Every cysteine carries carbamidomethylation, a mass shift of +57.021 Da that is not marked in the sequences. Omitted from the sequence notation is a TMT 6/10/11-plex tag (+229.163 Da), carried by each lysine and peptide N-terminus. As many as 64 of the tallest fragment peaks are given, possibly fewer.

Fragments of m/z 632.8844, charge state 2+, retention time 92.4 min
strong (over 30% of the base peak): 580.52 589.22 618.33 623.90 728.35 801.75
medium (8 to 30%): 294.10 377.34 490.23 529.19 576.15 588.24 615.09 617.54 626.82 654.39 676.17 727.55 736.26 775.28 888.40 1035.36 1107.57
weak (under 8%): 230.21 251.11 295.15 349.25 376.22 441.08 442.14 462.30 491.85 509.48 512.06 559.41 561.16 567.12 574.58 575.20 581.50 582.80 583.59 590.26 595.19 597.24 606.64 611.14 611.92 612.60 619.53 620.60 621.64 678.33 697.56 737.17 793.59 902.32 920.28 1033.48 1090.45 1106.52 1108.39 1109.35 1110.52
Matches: {"FLVFPSLGR": "confident"}
Mods: only the fixed ones
Calculated monoisotopic mass: 1263.7542 Da
Explained intensity: 26%
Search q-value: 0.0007
Order not shown by the fragments: P5-S6
Labelled peaks: 623.90 -> parent-H2O^2+ | 589.22 -> b3 | 888.40 -> y8 | 736.26 -> b4 | 676.17 -> y6 | 775.28 -> y7 | 490.23 -> b2 | 529.19 -> y5 | 590.26 -> b3 isotope | 1090.45 -> b8 | 349.25 -> a1 | 512.06 -> y5-NH3 | 920.28 -> b6 | 902.32 -> b6-H2O | 1033.48 -> b7 | 462.30 -> a2 | 737.17 -> b4 isotope

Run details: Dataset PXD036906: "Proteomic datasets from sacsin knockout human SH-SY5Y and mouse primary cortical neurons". The sample was obtained from Mus musculus. Proteolytic enzyme: trypsin. The fragmentation method was CID. Fragment tolerance: 0.5 m/z.